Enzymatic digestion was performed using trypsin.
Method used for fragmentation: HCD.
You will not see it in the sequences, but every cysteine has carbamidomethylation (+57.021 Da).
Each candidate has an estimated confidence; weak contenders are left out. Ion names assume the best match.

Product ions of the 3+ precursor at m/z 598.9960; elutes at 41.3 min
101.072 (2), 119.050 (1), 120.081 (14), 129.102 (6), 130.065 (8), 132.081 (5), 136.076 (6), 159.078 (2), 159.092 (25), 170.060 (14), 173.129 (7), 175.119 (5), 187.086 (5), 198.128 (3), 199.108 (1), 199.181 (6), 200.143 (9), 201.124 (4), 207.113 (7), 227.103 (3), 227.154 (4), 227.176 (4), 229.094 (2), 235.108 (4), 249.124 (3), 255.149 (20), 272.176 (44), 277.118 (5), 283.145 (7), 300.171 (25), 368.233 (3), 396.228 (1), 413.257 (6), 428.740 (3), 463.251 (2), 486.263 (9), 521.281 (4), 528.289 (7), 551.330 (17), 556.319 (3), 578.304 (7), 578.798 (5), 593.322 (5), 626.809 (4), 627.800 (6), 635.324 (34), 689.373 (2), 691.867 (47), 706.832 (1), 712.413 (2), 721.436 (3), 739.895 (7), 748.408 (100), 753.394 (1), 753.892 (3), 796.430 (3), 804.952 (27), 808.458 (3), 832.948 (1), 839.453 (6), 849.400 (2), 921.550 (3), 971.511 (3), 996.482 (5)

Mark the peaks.
y1 +R at 175.119 | y7 2+ at 428.740 | y9 2+ +AN at 521.281 | y10 2+ +N at 578.304 | y11 2+ +N at 635.324 | y12 2+ +L at 691.867 | y13 2+ +L at 748.408 | y14 2+ +L at 804.952 | b2 +WL at 300.171 | b3 +L at 413.257 | y7-NH3 at 839.453 | y11-NH3 2+ at 626.809 | y13-NH3 2+ at 739.895 | y14-NH3 2+ at 796.430 | a2 at 272.176 | precursor-NH3 3+ at 593.322 | int LS-CO at 173.129 | int LL-CO at 199.181 | int LS at 201.124 | int LL at 227.176 | int NN at 229.094 | imm W at 159.092

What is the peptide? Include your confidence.
#1 WLLLNNANPNLSNRR - secure, 99%

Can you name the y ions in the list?
y1, y7, y9, y10, y11, y12, y13 and y14.

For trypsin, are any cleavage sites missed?
1, after R14.

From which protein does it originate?
Receptor-interacting serine/threonine-protein kinase 4 (RIPK4, P57078), residues 504 to 518.